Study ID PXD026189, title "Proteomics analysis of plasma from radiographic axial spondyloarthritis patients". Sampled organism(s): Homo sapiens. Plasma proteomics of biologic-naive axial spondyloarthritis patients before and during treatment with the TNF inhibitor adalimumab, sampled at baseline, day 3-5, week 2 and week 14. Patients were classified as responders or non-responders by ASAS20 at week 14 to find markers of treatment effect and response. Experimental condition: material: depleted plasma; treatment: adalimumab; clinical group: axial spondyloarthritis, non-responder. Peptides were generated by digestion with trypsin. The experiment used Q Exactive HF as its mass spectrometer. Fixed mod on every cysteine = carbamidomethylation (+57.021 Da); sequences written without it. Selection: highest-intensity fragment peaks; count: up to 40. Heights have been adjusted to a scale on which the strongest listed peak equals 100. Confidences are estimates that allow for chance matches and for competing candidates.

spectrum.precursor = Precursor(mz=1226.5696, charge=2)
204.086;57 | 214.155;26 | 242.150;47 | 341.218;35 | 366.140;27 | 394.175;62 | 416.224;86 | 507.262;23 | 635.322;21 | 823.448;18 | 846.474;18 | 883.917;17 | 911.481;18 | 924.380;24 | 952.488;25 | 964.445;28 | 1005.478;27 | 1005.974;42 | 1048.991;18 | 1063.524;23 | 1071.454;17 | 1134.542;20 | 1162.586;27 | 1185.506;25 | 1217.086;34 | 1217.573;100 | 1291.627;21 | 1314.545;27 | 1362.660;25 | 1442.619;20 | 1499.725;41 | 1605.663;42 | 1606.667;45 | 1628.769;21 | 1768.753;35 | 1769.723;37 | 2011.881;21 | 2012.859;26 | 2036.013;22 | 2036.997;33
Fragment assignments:
394.175,y3 +CSK
507.262,y4 +I
635.322,y5 +Q
924.380,y7 +CE
1071.454,y8 +F
1185.506,y9 +N
1314.545,y10 +E
1442.619,y11 +Q
1605.663,y12 +Y
1768.753,y13 +Y
2011.881,y15 +DK
242.150,b2 +QI
341.218,b3 +V
846.474,b7
1362.660,b11-H2O
964.445,b15-NH3^2
214.155,a2
1217.086,precursor-H2O^2
1217.573,precursor-NH3^2
1606.667,y12 13C
Candidate: QIVVDKYYQENFCEQICSK with an M+1 precursor (90%)
Modifications: only the fixed ones; Formula: C107H163N27O35S2; Calculated mass: 2450.1246 Da; Intensity explained: 53%; Protein's organism: Homo sapiens; Stretches of unproven order: Q1-I2, D5-K6, C13-E14, C17-K19